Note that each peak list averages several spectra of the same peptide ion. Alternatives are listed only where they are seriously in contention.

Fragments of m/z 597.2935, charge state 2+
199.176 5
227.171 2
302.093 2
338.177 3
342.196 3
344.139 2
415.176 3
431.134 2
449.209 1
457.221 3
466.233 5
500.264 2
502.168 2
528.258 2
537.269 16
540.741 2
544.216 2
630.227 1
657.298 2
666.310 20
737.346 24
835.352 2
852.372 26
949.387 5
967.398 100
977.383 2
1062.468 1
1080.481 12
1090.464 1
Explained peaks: [(338.18, "y2 +YR"), (466.23, "y3 +Q"), (537.27, "y4 +A"), (666.31, "y5 +E"), (737.35, "y6 +A"), (852.37, "y7 +D"), (967.40, "y8 +D"), (1080.48, "y9 +I"), (540.74, "y9++"), (227.17, "b2 +LI"), (342.20, "b3 +D"), (457.22, "b4 +D"), (528.26, "b5 +A"), (657.30, "b6 +E"), (449.21, "y3-NH3"), (835.35, "y7-NH3"), (949.39, "y8-H2O"), (1062.47, "y9-H2O"), (199.18, "a2"), (500.26, "a5"), (302.09, "int DDA"), (344.14, "int IDD"), (415.18, "int IDDA"), (431.13, "int DDAE")]
Rank 1: LIDDAEAQYR - secure, 99%
Modified residues: none; Molecular formula: C51H80N14O19; Calculated monoisotopic mass: 1192.5724 Da

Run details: The sample derives from Zea mays. Precursors were fragmented using CID.